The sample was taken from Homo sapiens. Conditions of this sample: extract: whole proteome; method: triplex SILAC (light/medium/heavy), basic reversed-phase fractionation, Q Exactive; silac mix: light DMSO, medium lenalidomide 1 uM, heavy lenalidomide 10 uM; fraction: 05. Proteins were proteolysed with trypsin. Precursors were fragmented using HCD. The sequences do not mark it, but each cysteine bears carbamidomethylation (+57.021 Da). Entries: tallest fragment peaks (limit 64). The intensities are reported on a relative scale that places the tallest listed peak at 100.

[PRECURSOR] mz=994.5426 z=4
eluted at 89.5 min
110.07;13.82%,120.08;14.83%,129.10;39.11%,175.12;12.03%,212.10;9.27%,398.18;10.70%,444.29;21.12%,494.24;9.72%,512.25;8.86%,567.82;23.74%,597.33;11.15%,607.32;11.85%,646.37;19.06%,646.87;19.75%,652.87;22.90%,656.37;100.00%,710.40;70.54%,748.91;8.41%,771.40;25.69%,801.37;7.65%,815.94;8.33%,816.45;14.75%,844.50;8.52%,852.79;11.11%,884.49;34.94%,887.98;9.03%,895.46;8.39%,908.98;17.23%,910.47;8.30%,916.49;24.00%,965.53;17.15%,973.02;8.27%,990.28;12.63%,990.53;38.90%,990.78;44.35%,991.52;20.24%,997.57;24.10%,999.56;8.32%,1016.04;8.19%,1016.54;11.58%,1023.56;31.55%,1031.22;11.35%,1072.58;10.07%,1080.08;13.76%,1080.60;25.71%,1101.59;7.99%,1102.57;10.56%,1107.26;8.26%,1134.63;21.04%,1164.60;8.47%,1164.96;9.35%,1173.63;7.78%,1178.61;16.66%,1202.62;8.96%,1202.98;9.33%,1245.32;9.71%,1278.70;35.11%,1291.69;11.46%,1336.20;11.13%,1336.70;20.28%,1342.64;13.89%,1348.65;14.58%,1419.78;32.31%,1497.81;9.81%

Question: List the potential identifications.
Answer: KIELFGRPHNVQPNWITLGNQLDGIHLLDPDVVAR 99%

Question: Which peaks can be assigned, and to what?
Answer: y1+ +R = 175.12, y4+ +VVA = 444.29, y6+ +PD = 656.37, y7+ +D = 771.40, y8+ +L = 884.49, y9+ +L = 997.57, y10+ +H = 1134.63, y10++ = 567.82, y12++ +GI = 652.87, y16++ = 887.98, y17++ +G = 916.49, y18++ +L = 973.02, y19++ +T = 1023.56, y20++ +I = 1080.08, y24+++ = 895.46, y31+++ = 1164.60, y33+++ +EL = 1245.32, b7+ = 844.50, b11++ = 646.37, b12+ +Q = 1419.78, b12++ = 710.40, b14++ +PN = 815.94, b15++ +W = 908.98, b16++ +I = 965.53, b17++ +T = 1016.04, b18++ +L = 1072.58, b22++ = 1278.70, b22+++ = 852.79, b23++ +D = 1336.20, b27+++ = 1031.22, b29+++ +LD = 1107.26, precursor-NH3++++ = 990.28, int(PN) = 212.10, int(PNW) = 398.18, immonium H = 110.07, immonium F = 120.08, b11++ 13C = 646.87, precursor-NH3++++ 13C = 990.53, precursor-NH3++++ 13C2 = 990.78, b17++ 13C = 1016.54, b23++ 13C = 1336.70

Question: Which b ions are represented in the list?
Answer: b7, b11, b12, b14, b15, b16, b17, b18, b22, b23, b27 and b29.

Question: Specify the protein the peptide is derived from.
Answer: N(6)-adenosine-methyltransferase catalytic subunit METTL3 (METTL3, Q86U44), residues 530 to 564.

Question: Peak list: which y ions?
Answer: y1, y4, y6, y7, y8, y9, y10, y12, y16, y17, y18, y19, y20, y24, y31 and y33.